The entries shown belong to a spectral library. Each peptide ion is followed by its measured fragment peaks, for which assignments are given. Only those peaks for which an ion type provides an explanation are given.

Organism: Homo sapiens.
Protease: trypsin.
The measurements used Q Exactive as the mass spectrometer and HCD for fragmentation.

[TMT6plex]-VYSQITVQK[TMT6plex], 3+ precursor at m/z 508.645
136.076	62	imm. Y
173.128	233	internal-TV-28
197.128	91	internal-IT-18
201.123	42	internal-TV
215.139	36	internal-IT
230.170	763	tag ion
244.157	74	y2-17^2
301.243	172	a1
329.238	454	b1
344.212	35	y4-17^2
376.275	807	y1
464.307	56	a2
486.324	100	y2-18
487.306	349	y2-17
492.301	500	b2
504.334	999	y2
551.340	68	a3
561.323	263	b3-18
579.333	451	b3
603.402	391	y3
679.397	274	a4
689.382	225	b4-18
704.450	326	y4
707.392	967	b4
792.480	35	a5
817.536	33	y5
820.476	147	b5
903.513	164	b6-18
921.522	45	b6
Confidence in the match: 0.99

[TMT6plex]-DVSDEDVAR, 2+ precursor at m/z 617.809
158.092	122	y1-17
175.119	508	y1
187.108	34	internal-VS
229.129	120	y2-17
230.170	484	tag ion
245.076	27	internal-DE
246.155	87	y2
328.197	63	y3-17
345.197	296	b1
345.224	617	y3
360.102	29	internal-DED
416.270	98	a2
444.266	126	b2
447.135	65	internal-SDED
460.251	140	y4
531.295	103	b3
589.294	332	y5
608.802	68	p-18^2
646.323	450	b4
775.367	164	b5
791.349	94	y7
872.382	70	b6-18
890.394	999	b6
989.458	86	b7
Confidence in the match: 0.99